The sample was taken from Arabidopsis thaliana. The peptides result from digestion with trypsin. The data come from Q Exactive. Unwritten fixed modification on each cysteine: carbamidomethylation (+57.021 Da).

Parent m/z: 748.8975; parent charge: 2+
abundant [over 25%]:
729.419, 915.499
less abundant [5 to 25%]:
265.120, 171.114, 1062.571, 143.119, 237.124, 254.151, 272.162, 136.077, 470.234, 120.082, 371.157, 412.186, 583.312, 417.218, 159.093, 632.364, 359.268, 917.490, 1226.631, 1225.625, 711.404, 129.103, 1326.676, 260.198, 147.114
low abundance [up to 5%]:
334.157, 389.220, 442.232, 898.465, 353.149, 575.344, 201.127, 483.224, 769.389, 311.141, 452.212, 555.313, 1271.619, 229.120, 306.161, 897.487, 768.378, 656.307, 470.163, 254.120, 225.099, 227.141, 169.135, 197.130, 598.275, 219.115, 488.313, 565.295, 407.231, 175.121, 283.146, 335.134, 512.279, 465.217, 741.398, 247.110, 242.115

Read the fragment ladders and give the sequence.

Converting the precursor at m/z 748.8975 (2+) to neutral mass gives 1495.780 Da.

From a start of water plus a proton (19.018), the y ions read from the C-terminal end:
y1 147.114: +128.096 = K
y2 260.198: +113.084 = L/I
y3 359.268: +99.070 = V
y4 488.313: +129.045 = E
y5 575.344: +87.031 = S
y6 632.364: +57.020 = G
y7 729.419: +97.055 = P
y8 915.499: +186.080 = W
y9 1062.571: +147.072 = F
y10 1225.625: +163.054 = Y
y11 1326.676: +101.051 = T
Last y ion to whole peptide (MH+): 170.11 = a gap, perhaps A + V, or G + L/I

b ladder, read from the N-terminal end, beginning with a proton (1.007):
b2 171.114: +170.107 = a gap, perhaps A + V, or G + L/I
b3 272.162: +101.048 = T
b ion 768.378: +496.216 = a gap, left open

What the steps support is [gap 170.107]TYFWPGSEVLK; they leave the rest open. Leu and Ile weigh the same, so both are written L.

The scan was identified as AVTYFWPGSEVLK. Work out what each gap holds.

- AV: calculated 170.106, observed 170.107
Total: 1495.771 Da calculated, 1495.780 Da from the precursor.

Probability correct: 0.99
Fragment matches: [(729.419, "y7"), (915.499, "y8"), (265.120, "internal TY"), (171.114, "b2"), (1062.571, "y9"), (143.119, "a2"), (237.124, "internal TY-CO"), (254.151, "b3-H2O"), (272.162, "b3"), (136.077, "Y immonium"), (120.082, "F immonium"), (371.157, "internal PGSE"), (583.312, "internal PGSEVL"), (417.218, "b4-H2O"), (159.093, "W immonium"), (632.364, "y6"), (359.268, "y3"), (1226.631, "y10 13C"), (1225.625, "y10"), (711.404, "y7-H2O"), (129.103, "y1-H2O"), (1326.676, "y11"), (260.198, "y2"), (147.114, "y1"), (334.157, "internal FW"), (898.465, "y8-NH3"), (575.344, "y5"), (311.141, "internal YF"), (229.120, "internal EV"), (306.161, "internal FW-CO"), (897.487, "y8-H2O"), (768.378, "b6"), (488.313, "y4"), (283.146, "internal YF-CO"), (247.110, "internal TY-H2O"), (242.115, "internal PGS")]